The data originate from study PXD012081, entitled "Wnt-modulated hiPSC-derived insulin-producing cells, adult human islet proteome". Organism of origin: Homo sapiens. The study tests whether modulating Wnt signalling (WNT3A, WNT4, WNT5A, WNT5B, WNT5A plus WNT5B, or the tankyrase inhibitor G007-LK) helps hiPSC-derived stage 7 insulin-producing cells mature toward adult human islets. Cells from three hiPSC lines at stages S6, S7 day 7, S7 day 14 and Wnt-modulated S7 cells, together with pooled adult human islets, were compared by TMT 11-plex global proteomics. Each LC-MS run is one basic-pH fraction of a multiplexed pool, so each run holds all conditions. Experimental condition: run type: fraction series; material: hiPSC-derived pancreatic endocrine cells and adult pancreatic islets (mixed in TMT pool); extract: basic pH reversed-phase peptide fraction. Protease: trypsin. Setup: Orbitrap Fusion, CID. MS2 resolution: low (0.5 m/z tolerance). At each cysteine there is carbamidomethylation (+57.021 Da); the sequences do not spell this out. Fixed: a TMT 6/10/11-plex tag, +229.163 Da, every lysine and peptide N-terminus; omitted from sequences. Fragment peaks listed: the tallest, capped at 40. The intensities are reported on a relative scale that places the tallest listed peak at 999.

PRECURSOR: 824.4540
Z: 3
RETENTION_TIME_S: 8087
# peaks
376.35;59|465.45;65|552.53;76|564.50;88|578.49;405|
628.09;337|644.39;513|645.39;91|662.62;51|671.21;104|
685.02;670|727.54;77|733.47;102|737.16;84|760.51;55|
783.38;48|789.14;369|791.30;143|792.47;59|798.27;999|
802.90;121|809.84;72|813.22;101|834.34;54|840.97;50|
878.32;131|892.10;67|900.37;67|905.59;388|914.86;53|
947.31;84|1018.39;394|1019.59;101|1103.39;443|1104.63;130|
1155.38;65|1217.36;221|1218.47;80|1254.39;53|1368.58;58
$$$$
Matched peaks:
mz,ion
376.35,y(1) +K
644.39,y(4) +PGN
791.30,y(5) +F
878.32,y(6) +S
1103.39,y(8) +PQ
1217.36,y(9) +N
727.54,y(11)^2+ +HV
834.34,b(5)
947.31,b(6) +L
1018.39,b(7) +A
1155.38,b(8) +H
578.49,b(8)^2+
1254.39,b(9) +V
628.09,b(9)^2+
1368.58,b(10) +N
685.02,b(10)^2+
733.47,b(11)^2+ +P
840.97,b(13)^2+ +QS
914.86,b(14)^2+ +F
905.59,b(14)-H2O^2+
645.39,y(4) 13C
792.47,y(5) 13C
1218.47,y(9) 13C
Best match: NEFITLAHVNPQSFPGNK (prob. 99%)
Modified residues: only the fixed ones | Precursor mass error: +1.1 ppm | Protein: Poly(A) polymerase gamma (PAPOLG, Q9BWT3) | Residues: 407-424 | Observed mass: 2470.340 Da | Residues whose order the peaks leave open: N1-T5, P15-N17